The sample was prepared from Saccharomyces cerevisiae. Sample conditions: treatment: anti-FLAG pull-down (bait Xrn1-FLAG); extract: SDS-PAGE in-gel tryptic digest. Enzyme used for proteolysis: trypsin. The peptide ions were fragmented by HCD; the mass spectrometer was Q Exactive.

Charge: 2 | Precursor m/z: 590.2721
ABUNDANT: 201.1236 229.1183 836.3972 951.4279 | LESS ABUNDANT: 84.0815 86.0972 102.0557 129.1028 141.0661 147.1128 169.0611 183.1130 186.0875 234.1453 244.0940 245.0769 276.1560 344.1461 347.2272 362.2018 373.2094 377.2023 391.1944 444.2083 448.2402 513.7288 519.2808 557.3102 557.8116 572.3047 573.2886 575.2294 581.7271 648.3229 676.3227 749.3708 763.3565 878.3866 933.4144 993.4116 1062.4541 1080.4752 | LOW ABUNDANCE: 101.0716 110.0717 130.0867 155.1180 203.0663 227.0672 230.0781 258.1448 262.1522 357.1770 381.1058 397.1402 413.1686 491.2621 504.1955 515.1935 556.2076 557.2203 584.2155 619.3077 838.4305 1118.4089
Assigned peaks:
* 147.11 = y(1) +K
* 276.16 = y(2) +E
* 377.20 = y(3) +T
* 448.24 = y(4) +A
* 519.28 = y(5) +A
* 648.32 = y(6) +E
* 749.37 = y(7) +T
* 836.40 = y(8) +S
* 951.43 = y(9) +D
* 1080.48 = y(10) +E
* 229.12 = b(2) +VE
* 344.15 = b(3) +D
* 129.10 = y(1)-H2O
* 130.09 = y(1)-NH3
* 258.14 = y(2)-H2O
* 933.41 = y(9)-H2O
* 1062.45 = y(10)-H2O
* 413.17 = b(4)-H2O
* 201.12 = a(2)
* 203.07 = internal DS
* 227.07 = internal ED-H2O
* 245.08 = internal ED
* 84.08 = Imm-K-NH3
* 102.06 = Imm-E
Best match: VEDSTEAATEK, 99%
Precursor error: -0.5 ppm; Matched intensity: 64%; Bond coverage: 10 of 10; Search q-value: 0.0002; Protein: Multisite-specific tRNA:(cytosine-C(5))-methyltransferase (NCL1, P38205); Protein positions: 411-421; Organism: Saccharomyces cerevisiae; Precursor neutral mass: 1178.530 Da; Stretches of unproven order: none